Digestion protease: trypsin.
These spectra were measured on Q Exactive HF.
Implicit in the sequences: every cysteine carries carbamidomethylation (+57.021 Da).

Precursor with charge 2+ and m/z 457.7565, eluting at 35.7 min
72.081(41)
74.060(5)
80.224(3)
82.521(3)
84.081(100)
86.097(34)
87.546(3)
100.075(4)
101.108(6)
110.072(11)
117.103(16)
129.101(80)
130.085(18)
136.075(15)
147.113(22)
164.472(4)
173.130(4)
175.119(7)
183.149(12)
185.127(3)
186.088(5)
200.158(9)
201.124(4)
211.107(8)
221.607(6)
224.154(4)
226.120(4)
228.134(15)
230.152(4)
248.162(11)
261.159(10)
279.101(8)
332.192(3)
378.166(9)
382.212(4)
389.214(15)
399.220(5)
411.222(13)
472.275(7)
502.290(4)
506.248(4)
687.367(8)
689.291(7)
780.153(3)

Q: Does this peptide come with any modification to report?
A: Negative.

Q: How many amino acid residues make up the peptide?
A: Its length is 9 residues.

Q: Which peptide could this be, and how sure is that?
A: VQANIGANK [0.99]

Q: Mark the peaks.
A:
- immonium V, 72.081
- immonium K-NH3, 84.081
- immonium L/I, 86.097
- immonium K, 101.108
- y1-H2O, 129.101
- y1-NH3, 130.085
- y1, 147.113
- b2-NH3, 211.107
- b2, 228.134
- y2, 261.159
- y3, 332.192
- y4, 389.214
- y5, 502.290
- y7, 687.367

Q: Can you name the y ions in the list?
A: y1, y2, y3, y4, y5 and y7.